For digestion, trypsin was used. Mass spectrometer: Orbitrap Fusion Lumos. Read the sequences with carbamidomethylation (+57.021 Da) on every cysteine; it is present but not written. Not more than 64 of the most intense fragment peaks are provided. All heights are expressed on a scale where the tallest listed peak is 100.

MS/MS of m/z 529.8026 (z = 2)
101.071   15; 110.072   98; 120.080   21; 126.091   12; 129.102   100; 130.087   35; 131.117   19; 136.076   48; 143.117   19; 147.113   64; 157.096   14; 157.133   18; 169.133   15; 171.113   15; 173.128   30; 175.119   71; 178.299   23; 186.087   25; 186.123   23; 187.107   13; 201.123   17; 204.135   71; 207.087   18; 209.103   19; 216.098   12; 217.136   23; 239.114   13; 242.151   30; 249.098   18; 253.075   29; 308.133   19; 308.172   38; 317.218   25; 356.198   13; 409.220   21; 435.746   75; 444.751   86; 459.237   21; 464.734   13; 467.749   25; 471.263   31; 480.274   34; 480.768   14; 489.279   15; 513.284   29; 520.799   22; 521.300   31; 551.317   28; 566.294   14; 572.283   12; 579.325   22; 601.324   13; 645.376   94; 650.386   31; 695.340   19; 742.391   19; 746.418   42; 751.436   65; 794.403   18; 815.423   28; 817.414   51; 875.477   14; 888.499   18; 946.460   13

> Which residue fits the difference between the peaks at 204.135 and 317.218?
With a residue mass of 113.084, leucine or isoleucine (L/I) matches the gap of 113.083.

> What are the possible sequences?
VAHTVAYLGK (confidence 0.99)

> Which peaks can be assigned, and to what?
[(110.072, "imm H"), (129.102, "y1-H2O"), (130.087, "y1-NH3"), (136.076, "imm Y"), (143.117, "a2"), (147.113, "y1"), (171.113, "b2"), (173.128, "int(TV-CO)"), (186.123, "y2-H2O"), (187.107, "y2-NH3"), (201.123, "int(TV)"), (204.135, "y2"), (209.103, "int(AH)"), (239.114, "int(HT)"), (308.172, "b3"), (317.218, "y3"), (409.220, "b4"), (435.746, "y8-H2O²⁺"), (444.751, "y8²⁺"), (471.263, "y9-H2O²⁺"), (520.799, "parent-H2O²⁺"), (551.317, "y5"), (579.325, "b6"), (650.386, "y6"), (742.391, "b7"), (751.436, "y7"), (888.499, "y8")]

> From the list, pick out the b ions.
b2, b3, b4, b6 and b7.

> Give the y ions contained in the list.
y1, y2, y3, y5, y6, y7 and y8.

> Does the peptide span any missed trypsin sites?
No missed sites.